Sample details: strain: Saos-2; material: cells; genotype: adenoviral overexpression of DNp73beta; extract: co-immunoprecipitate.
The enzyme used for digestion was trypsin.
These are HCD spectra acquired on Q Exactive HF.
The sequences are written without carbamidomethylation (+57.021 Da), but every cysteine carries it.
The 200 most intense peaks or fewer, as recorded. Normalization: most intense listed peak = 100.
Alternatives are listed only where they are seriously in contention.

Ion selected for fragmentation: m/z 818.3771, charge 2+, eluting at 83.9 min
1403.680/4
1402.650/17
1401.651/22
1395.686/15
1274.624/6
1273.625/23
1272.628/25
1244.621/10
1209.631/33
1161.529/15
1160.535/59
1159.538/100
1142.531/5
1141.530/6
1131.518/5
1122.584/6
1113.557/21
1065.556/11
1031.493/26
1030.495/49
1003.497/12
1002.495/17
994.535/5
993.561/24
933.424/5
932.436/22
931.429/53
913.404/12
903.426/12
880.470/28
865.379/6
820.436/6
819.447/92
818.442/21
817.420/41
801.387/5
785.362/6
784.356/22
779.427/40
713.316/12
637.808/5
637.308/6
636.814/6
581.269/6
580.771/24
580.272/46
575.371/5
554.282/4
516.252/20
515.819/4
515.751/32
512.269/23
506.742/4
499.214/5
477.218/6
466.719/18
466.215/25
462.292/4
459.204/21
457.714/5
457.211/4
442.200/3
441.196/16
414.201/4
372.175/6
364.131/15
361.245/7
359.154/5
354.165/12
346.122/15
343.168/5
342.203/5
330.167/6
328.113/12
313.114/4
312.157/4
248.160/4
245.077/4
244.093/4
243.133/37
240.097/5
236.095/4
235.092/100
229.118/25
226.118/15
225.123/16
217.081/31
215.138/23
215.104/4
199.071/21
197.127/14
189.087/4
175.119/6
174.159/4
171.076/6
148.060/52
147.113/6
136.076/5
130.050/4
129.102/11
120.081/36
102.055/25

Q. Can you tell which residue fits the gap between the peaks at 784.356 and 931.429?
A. Between the peaks lies a gap of 147.073, matching phenylalanine (F), for which the residue mass is 147.068.

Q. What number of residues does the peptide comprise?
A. 15 residues long.

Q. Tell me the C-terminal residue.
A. Glutamate, written E.

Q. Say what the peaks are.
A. y1 +E at 148.060, y2 +S at 235.092, y3 +E at 364.131, y4 +L at 477.218, b3 +EGR at 343.168, b7 at 713.316, b8 +A at 784.356, b9 +F at 931.429, b9 2+ at 466.215, b10 +V at 1030.495, b10 2+ at 515.751, b11 +E at 1159.538, b11 2+ at 580.272, b12 +L at 1272.628, b12 2+ at 636.814, b13 +E at 1401.651, y1-H2O at 130.050, y2-H2O at 217.081, y3-H2O at 346.122, y4-H2O at 459.204, b9-H2O at 913.404, b9-H2O 2+ at 457.211, b10-H2O 2+ at 506.742, b11-H2O at 1141.530, a1 at 102.055, a9 at 903.426, a10 at 1002.495, a12 at 1244.621, int EL-CO at 215.138, int EL-H2O at 225.123, int VE at 229.118, int EL at 243.133, int LES-H2O at 312.157, int LES at 330.167, int VEL at 342.203, int ELE-H2O at 354.165, int ELE at 372.175, imm. F at 120.081, y2 isotope at 236.095, b9-H2O 2+ isotope at 457.714, b9 2+ isotope at 466.719, b10 2+ isotope at 516.252, b11 2+ isotope at 580.771, b11 2+ 2nd isotope at 581.269, b8 isotope at 785.362, b9 isotope at 932.436, a10 isotope at 1003.497, b10 isotope at 1031.493, b11-H2O isotope at 1142.531, b11 isotope at 1160.535, b11 2nd isotope at 1161.529, b12 isotope at 1273.625, b12 2nd isotope at 1274.624, b13 isotope at 1402.650

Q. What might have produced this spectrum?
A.
* EGRPSGEAFVELESE (99%)

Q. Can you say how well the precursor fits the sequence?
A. The deviation from the calculated m/z of 818.3785 is -1.7 ppm.

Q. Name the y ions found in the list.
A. y1, y2, y3 and y4.

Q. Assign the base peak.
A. At m/z 235.092 the ion is y2, which denotes the last 2 residues (SE), charge 1+.

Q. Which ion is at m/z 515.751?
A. m/z 515.751 corresponds to b10 2+, i.e. the first 10 residues (EGRPSGEAFV), charge 2+.